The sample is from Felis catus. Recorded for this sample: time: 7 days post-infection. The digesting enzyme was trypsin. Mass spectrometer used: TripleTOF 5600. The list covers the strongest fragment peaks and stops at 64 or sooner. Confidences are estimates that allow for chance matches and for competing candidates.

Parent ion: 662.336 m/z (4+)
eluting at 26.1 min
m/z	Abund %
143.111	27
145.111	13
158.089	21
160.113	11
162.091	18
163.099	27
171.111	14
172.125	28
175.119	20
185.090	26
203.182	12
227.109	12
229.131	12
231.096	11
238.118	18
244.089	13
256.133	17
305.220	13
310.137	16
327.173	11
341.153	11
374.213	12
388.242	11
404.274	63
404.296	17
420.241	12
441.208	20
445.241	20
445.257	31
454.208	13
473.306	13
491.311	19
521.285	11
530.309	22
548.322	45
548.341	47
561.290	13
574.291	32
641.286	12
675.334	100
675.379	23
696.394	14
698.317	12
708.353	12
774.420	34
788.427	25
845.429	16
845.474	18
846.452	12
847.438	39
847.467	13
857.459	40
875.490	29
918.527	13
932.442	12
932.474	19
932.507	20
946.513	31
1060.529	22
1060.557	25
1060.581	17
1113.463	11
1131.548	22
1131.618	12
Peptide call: (itraq8)-VSGPETAPSAANEAGASGITEAQAR (0.99)
Theoretical neutral mass: 2645.3200 Da; Matched intensity: 50%; Backbone bonds with an ion: 16 of 24; Protein match: SUN domain-containing protein (SUN1, A0ABI7WBF6); Position in protein: 744-768; Taxon: Felis catus; Observed mass: 2645.315 Da
Fragment ions: 175.119 y1 | 374.213 y3 | 445.257 y4 | 574.291 y5 | 675.334 y6 | 788.427 y7 | 845.429 y8 | 932.474 y9 | 1060.529 y11 | 1131.548 y12 | 404.274 b1 | 491.311 b2 | 548.341 b3 | 774.420 b5 | 875.490 b6 | 946.513 b7 | 158.089 y1-NH3 | 229.131 y2-NH3 | 473.306 b2-H2O | 857.459 b6-H2O | 171.111 internal GI | 185.090 internal PS | 231.096 internal ET | 441.208 internal PSAAN